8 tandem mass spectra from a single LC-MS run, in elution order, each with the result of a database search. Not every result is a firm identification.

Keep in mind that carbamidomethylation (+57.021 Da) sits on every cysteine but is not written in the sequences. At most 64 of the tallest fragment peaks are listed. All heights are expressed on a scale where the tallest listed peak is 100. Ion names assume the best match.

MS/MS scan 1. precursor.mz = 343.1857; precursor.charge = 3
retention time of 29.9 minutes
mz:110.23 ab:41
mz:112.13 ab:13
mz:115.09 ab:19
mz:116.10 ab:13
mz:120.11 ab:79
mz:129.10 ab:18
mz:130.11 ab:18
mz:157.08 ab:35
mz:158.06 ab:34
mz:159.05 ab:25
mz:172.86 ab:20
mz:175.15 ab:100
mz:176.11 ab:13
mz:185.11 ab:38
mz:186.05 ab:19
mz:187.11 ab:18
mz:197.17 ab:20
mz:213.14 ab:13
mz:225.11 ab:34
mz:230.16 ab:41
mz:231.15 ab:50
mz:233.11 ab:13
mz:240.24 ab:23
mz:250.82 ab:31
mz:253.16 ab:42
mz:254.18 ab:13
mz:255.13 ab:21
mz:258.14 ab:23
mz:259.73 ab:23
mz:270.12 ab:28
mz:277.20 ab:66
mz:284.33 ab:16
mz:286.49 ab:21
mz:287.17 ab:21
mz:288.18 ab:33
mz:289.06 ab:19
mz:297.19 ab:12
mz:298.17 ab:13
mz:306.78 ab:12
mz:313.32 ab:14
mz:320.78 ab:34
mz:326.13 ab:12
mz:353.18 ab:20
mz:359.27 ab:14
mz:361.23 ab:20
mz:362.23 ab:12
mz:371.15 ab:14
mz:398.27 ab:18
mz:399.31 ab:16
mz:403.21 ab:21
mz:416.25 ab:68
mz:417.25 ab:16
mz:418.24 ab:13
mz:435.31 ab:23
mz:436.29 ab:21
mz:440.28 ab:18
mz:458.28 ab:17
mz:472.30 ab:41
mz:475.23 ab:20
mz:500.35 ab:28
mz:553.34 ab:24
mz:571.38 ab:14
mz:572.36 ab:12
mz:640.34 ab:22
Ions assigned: none
Possible identities: no reliable match

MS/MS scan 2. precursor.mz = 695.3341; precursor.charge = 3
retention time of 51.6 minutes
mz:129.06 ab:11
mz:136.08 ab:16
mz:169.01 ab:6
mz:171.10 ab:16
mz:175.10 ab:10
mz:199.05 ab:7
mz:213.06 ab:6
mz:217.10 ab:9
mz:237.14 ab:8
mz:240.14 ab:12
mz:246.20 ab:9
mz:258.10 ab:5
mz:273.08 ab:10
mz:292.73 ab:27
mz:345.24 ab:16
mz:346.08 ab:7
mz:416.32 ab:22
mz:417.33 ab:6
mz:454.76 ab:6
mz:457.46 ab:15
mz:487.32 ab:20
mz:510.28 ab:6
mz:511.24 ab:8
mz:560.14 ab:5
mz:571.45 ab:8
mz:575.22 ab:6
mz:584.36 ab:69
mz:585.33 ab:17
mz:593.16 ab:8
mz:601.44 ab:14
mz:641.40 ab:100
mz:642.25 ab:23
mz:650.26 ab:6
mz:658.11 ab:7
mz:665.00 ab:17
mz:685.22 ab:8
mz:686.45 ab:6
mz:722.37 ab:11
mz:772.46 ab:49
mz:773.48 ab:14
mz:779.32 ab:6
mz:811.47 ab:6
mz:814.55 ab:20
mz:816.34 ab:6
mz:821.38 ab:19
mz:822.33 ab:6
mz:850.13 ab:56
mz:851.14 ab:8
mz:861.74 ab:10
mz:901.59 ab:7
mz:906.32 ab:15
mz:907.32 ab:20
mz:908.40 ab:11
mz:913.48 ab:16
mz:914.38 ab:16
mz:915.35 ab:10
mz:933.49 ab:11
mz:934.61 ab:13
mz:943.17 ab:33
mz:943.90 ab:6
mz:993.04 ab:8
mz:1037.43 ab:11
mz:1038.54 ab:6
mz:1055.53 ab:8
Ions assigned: 175.10 y1 | 345.24 y3 | 416.32 y4 | 487.32 y5 | 584.36 y6 | 292.73 y6(2+) | 641.40 y7 | 772.46 y8 | 1055.53 b9 | 722.37 b12(2+) | 169.01 b2-H2O | 821.38 b7-H2O | 136.08 imm(Y) | 417.33 y4 isotope | 585.33 y6 isotope | 642.25 y7 isotope | 773.48 y8 isotope
Possible identities:
  EGYIRGYSEEQMGPAAGIR [99%]

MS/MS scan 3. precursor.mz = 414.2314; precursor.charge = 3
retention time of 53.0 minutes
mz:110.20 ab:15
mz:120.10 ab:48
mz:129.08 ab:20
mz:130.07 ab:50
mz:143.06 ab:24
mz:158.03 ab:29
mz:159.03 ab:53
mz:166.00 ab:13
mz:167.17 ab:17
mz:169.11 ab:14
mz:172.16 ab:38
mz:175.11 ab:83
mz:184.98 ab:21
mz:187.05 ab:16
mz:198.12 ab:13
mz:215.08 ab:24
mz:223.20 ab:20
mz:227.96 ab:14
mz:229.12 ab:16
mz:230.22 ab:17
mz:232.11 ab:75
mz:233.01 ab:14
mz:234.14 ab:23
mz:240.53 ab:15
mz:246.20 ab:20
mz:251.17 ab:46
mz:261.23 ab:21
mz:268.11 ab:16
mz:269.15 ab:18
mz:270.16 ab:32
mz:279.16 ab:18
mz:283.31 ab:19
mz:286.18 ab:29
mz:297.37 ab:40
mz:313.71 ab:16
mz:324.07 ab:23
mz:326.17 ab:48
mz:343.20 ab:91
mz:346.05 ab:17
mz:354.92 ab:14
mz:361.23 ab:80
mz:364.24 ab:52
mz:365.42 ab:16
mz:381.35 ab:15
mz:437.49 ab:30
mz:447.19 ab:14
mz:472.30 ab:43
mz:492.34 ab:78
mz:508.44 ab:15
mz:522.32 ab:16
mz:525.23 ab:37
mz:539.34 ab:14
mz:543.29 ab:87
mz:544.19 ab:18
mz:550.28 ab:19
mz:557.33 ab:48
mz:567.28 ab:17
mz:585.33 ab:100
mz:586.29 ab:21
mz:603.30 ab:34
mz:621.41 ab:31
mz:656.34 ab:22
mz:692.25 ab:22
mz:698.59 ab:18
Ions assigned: 175.11 y1 | 246.20 y2 | 343.20 y3 | 172.16 y3(2+) | 543.29 y5 | 656.34 y6 | 286.18 b2 | 472.30 b3 | 585.33 b4 | 229.12 y2-NH3 | 268.11 b2-H2O | 269.15 b2-NH3 | 567.28 b4-H2O | 159.03 imm(W) | 544.19 y5 isotope | 586.29 b4 isotope
Possible identities:
  ERWIIEAPAR [95%]

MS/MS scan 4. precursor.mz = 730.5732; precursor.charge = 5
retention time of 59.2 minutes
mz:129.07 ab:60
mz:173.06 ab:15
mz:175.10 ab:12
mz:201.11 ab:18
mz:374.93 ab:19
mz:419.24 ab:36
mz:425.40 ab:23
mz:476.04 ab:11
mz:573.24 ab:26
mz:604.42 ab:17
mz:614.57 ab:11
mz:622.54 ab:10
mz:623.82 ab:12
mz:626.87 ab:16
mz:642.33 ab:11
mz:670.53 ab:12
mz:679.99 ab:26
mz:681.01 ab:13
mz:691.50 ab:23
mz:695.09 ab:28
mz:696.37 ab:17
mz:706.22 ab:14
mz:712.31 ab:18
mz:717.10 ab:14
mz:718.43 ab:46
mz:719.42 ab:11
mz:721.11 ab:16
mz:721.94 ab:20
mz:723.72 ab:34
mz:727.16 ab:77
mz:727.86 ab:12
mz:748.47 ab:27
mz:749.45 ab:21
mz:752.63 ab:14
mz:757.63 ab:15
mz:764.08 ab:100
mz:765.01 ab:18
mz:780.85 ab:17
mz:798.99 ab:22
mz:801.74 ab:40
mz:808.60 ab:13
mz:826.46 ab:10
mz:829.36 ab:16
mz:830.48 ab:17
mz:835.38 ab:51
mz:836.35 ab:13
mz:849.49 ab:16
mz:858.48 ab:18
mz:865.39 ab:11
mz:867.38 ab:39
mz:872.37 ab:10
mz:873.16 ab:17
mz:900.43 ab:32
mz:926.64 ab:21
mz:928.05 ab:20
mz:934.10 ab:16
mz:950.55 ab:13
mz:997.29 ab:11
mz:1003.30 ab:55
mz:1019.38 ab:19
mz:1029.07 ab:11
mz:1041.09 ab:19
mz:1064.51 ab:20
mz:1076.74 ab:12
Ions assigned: none
Possible identities: unidentified

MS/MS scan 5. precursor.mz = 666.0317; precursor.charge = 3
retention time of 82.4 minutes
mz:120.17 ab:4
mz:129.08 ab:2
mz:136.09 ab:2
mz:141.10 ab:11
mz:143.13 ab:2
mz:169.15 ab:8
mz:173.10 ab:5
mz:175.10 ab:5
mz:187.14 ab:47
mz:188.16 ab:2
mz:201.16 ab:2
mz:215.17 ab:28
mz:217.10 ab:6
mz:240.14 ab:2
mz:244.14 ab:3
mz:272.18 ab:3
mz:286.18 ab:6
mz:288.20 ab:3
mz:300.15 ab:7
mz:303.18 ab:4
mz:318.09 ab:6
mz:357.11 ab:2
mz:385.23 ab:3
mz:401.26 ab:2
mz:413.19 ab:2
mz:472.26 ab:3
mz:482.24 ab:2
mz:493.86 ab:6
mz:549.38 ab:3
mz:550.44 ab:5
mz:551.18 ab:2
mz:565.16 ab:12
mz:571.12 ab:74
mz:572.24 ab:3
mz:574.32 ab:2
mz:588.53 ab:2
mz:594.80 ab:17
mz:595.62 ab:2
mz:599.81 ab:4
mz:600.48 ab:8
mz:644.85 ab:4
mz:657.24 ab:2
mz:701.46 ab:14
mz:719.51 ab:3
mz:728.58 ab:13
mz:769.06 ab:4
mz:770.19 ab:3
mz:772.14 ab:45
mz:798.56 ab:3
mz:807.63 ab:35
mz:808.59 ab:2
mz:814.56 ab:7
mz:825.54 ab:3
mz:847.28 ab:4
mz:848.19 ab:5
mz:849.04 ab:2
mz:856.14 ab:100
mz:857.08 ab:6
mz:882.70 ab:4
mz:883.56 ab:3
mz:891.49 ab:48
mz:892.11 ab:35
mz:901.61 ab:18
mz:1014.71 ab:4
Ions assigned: 175.10 y1 | 303.18 y3 | 493.86 y9(2+) | 550.44 y10(2+) | 599.81 y11(2+) | 728.58 y13(2+) | 772.14 y14(2+) | 807.63 y15(2+) | 856.14 y16(2+) | 571.12 y16(3+) | 891.49 y17(2+) | 594.80 y17(3+) | 215.17 b2 | 565.16 y16-H2O(3+) | 187.14 a2
Possible identities:
  TIAPASEQVLGVLREEAGR [99%]

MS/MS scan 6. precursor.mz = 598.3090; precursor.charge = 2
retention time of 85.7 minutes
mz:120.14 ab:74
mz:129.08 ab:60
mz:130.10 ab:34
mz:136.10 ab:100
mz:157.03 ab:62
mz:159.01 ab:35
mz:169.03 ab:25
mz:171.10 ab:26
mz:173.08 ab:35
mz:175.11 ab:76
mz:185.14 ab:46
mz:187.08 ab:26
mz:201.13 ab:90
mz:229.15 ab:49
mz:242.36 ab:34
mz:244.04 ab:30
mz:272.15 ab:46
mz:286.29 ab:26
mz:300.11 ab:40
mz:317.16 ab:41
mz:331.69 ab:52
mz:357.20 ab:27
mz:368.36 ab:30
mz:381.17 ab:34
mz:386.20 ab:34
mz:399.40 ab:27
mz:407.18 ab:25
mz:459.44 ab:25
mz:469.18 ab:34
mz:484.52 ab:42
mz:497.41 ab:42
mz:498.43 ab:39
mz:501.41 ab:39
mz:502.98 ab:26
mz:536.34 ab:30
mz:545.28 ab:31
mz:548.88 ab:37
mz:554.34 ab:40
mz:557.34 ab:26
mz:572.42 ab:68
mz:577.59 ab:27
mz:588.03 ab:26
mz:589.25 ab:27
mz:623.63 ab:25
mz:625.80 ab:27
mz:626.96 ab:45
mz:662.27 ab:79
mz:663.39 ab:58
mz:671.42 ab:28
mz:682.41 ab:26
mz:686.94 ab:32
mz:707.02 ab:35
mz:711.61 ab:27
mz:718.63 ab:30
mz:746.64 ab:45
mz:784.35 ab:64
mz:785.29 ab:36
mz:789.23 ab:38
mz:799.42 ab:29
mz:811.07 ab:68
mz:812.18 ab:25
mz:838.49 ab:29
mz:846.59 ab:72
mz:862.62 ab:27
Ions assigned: none
Possible identities: no peptide assigned

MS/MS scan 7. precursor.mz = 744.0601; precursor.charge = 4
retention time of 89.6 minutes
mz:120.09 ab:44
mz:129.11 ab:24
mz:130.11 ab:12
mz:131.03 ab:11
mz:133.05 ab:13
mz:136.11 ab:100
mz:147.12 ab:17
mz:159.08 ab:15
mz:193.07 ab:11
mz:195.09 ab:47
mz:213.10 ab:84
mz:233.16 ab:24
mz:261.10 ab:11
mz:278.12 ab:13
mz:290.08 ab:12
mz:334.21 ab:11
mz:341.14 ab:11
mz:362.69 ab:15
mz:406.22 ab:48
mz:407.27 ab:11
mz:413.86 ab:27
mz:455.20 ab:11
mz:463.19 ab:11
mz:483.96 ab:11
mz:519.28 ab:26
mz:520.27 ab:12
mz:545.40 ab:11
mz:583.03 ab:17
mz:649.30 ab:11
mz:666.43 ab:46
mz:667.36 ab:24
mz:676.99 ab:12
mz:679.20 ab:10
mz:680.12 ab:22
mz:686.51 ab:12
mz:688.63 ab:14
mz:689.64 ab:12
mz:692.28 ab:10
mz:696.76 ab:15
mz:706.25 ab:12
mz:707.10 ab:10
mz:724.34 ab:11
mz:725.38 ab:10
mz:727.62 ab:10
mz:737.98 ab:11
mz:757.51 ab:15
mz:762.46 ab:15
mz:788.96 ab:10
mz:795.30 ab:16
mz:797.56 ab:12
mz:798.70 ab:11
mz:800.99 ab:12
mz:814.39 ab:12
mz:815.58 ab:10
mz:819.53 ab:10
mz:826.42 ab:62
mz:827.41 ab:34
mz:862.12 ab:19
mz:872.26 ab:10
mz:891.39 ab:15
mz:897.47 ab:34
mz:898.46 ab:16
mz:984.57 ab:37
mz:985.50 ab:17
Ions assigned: none
Possible identities: unidentified

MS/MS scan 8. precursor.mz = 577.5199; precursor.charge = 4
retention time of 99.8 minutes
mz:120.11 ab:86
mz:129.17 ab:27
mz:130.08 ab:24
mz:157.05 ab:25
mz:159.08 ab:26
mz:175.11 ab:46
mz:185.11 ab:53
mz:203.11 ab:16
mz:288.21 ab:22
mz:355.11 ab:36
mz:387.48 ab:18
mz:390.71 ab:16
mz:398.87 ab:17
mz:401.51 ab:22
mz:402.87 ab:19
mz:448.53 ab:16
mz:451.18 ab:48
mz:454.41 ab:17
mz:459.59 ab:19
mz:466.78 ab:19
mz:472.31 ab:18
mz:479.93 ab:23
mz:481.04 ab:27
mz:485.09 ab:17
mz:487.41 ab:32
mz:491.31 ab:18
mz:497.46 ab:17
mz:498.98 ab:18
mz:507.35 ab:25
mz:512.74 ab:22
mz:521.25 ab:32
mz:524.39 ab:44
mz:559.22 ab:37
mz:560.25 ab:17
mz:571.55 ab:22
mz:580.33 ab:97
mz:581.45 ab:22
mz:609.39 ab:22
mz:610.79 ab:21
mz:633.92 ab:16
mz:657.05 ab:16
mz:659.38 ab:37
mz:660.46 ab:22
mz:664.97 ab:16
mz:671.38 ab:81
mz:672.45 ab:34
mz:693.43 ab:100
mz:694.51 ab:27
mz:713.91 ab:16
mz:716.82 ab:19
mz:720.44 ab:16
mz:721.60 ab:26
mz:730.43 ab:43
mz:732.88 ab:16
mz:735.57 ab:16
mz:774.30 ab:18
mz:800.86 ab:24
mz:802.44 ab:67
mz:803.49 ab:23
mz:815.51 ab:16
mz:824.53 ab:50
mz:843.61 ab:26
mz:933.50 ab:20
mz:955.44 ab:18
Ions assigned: none
Possible identities: unassigned

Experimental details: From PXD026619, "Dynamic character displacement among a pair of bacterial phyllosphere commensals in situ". The study covers Rhizobium sp. Leaf68 and Sphingomonas sp. Leaf257. The peptides result from digestion with trypsin. Run on Orbitrap Fusion, fragmented with HCD. Fragment masses are of low resolution, good to about 0.5 m/z.